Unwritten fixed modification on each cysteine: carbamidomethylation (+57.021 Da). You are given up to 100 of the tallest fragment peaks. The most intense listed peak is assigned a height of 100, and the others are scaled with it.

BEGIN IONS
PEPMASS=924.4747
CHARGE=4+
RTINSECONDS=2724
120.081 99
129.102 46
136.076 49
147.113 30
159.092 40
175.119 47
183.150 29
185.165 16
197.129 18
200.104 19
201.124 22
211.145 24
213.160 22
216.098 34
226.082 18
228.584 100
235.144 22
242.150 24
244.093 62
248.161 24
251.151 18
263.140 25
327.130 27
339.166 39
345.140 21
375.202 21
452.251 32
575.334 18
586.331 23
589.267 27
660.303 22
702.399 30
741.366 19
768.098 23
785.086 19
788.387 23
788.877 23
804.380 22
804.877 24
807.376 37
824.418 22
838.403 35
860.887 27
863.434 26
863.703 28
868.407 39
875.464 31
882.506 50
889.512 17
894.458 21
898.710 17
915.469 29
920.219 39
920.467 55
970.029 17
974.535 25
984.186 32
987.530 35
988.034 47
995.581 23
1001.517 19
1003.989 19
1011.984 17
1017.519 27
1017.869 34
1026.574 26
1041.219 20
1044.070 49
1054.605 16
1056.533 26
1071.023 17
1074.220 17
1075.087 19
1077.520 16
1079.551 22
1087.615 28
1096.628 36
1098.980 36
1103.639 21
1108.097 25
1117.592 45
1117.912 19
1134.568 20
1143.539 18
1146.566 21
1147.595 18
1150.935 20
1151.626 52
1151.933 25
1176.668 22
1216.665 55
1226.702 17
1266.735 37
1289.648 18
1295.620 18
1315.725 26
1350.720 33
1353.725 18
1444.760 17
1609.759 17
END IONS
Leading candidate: NETLDATHLAEFHQIEGVVADHGLTLGHLMGVLR with an M+1 precursor [0.90]
PTMs: none
Monoisotopic mass: 3692.8733 Da
Source protein: Phenylalanine--tRNA ligase alpha subunit (FARSA, Q9Y285)
Precursor neutral mass: 3693.870 Da (M+1 peak)
Stretches of unproven order: N1-E2, T7-H13, E16-D21, G23-L24, G27-L29, M30-L33
Ions assigned:
120.081,immonium F
244.093,b2+
882.506,y8+
1044.070,y20++
988.034,y19++ isotope
175.119,y1+
1266.735,y12+
1096.628,y10+
987.530,y19++
216.098,a2+
702.399,y13++
1017.519,y28+++
327.130,b3-H2O+
589.267,b11-H2O++
1108.097,y21++
804.877,b14++ isotope
995.581,y9+
1079.551,y30+++
804.380,b14++
345.140,b3+
1150.935,y32+++
1041.219,y29+++
226.082,b2-H2O+
575.334,y5+

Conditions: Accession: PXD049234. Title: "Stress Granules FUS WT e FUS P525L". The specimen is from Homo sapiens. Sample details: material: stress granule immunoprecipitate; genotype: FUS wild type; treatment: anti-GFP pull-down (GFP-G3BP1); stress: sodium arsenite 0.5 mM. Proteolytic enzyme: trypsin. For these measurements the instrument was Orbitrap Exploris 480 and fragmentation was done by HCD.